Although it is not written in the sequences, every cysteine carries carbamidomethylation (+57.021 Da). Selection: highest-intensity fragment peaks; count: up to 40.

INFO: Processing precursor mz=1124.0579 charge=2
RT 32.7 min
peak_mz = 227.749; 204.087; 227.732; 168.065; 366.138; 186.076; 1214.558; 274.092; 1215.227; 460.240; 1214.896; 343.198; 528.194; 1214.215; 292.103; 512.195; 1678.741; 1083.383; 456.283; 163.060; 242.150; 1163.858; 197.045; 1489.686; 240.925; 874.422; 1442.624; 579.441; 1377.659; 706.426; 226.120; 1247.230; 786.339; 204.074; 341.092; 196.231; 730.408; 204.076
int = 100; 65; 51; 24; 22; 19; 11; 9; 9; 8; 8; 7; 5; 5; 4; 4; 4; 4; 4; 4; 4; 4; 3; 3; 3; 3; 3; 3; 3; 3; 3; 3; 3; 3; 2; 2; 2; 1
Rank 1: TLQIIHVSEADSGNYQCIAK
Reliability: probable, 90%
Formula: C96H155N27O33S
Backbone bonds with an ion: 5 of 19
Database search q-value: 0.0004
Neutral mass: 2246.101 Da
Residues whose order the peaks leave open: T1-Q3, S8-K20
Ion assignments: 343.198 (b3), 456.283 (b4), 706.426 (b6), 1442.624 (y13), 1678.741 (y15)

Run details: Tissue samples come in paired C and N pieces from nine donors (G2–G10), possibly cancer and adjacent normal tissue. Plasma and RB samples were processed in triplicate with additional pretreatment variants (SMSC, RPR). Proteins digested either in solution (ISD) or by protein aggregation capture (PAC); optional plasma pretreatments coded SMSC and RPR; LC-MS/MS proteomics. Proteins were digested with trypsin. The fragmentation method was HCD.